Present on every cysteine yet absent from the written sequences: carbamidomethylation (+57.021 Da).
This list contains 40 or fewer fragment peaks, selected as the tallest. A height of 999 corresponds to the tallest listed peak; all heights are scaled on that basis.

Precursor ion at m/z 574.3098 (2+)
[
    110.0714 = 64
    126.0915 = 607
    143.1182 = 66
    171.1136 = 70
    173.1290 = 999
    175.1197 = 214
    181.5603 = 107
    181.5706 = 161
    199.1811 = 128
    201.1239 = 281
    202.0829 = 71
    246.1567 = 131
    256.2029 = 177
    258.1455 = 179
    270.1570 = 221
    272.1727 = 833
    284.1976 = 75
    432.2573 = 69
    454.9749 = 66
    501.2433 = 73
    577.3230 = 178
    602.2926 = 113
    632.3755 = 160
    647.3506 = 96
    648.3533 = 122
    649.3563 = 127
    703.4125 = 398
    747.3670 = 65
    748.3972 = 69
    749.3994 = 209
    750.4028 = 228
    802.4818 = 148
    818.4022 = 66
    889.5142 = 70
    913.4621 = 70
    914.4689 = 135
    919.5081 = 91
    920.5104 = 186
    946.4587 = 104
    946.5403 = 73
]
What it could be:
1. SNGSVASLSK(+42.01)R, 99%
Theoretical neutral mass: 1146.5993 Da
Intensity explained: 26%
Bonds covered: 7 of 10
Source protein: Nucleoporin NUP192 (NUP192, P47054)
Protein's organism: Saccharomyces cerevisiae
Fragment ions: 175.1197 y1+, 432.2573 y3+, 632.3755 y5+, 703.4125 y6+, 802.4818 y7+, 889.5142 y8+, 946.5403 y9+, 202.0829 b2+, 126.0915 imm(K(ac)-NH3), 143.1182 imm(K(ac))

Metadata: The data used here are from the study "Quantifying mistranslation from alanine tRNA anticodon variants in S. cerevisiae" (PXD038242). Source species: Saccharomyces cerevisiae. The sample: material: cells; medium: medium lacking leucine and uracil. Proteolysis was carried out with trypsin. Acquisition details: instrument Orbitrap Eclipse, fragmentation HCD.